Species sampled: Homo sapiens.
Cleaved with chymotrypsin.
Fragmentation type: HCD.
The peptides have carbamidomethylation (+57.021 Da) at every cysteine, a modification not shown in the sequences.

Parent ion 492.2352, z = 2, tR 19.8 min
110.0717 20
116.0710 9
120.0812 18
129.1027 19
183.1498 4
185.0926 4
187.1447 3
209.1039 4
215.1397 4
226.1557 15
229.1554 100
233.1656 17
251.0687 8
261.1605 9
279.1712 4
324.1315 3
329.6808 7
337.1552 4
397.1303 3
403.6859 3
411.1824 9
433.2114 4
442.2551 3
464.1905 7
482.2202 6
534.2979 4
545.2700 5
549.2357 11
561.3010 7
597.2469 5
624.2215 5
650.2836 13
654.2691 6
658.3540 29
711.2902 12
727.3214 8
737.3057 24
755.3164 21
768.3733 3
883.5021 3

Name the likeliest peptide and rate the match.
LCHADGTPL (confident, 99%)

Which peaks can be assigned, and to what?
[(229.1554, "y2"), (411.1824, "b3"), (482.2202, "b4"), (597.2469, "b5"), (654.2691, "b6"), (755.3164, "b7"), (737.3057, "b7-H2O"), (727.3214, "a7"), (209.1039, "int HA"), (324.1315, "int HAD"), (110.0717, "imm. H")]

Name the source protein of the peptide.
Glutathione hydrolase 6 (GGT6, Q6P531), residues 235 to 243.

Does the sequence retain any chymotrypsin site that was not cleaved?
The number of missed sites is 1: after L1.

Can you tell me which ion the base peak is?
The ion y2 gives the peak at m/z 229.1554; it corresponds to the last 2 residues (PL), charge 1+.